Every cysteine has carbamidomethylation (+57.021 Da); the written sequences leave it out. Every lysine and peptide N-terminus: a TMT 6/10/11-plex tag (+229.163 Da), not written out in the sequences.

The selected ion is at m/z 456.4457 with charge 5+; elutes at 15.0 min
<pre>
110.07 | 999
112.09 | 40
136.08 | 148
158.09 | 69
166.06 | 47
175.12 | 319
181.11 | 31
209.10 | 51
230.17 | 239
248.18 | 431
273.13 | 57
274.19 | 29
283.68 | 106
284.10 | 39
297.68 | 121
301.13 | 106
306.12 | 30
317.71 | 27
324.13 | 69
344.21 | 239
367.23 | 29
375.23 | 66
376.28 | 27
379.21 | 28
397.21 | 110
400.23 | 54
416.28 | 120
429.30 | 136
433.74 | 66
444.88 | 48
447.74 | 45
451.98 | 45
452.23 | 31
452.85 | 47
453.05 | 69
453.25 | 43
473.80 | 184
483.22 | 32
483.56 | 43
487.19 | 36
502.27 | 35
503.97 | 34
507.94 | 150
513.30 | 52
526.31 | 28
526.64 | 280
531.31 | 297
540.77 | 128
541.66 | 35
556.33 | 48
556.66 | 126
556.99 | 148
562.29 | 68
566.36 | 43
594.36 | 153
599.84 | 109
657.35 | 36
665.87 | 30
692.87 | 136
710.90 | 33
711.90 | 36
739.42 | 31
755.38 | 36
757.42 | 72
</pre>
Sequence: NIHYHADHDDKVTVR (99%)
PTMs: only the fixed ones; Precursor error: -4.3 ppm; Matched intensity: 71%; Bonds covered: 12 of 14; From protein: Hemocyanin subunit 1 (A0A8K1X2Y2); Residues: 460-474; Residues the ladder does not order: I2-H3, K11-V12
Identified fragments:
110.07  immonium H
175.12  y1+
531.31  y7++
344.21  b1+
230.17  cleaved tag
473.80  y6++
594.36  b3+
507.94  y11+++
136.08  immonium Y
692.87  y10++
429.30  a2+
540.77  b7++
297.68  b3++
416.28  y5++
599.84  y8++
301.13  internal-HY
757.42  b4+
453.05  parent-NH3^5
158.09  y1-NH3+
324.13  internal-HAD
562.29  y12+++
375.23  y3+
273.13  internal-HY-CO
400.23  y8+++
209.10  internal-HA
444.88  b9+++
452.85  parent-H2O^5
447.74  b5++
566.36  a3+
483.56  b10+++ 13C
453.25  parent-NH3^5 13C
112.09  immonium R-NH3
657.35  y9++
487.19  internal-YHAD
483.22  b10+++
181.11  internal-HA-CO
274.19  y2+
379.21  b4++

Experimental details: Sample source (organism): Eriocheir sinensis. Androgenic glands ground in liquid nitrogen, sonicated in lysis buffer, proteins digested; peptides likely fractionated and analysed by LC-MS/MS on a Q Exactive HF. Recorded for this sample: material: androgenic gland. The peptides come from proteins digested with trypsin. The fragmentation method was HCD, and the measurements were made on Q Exactive HF.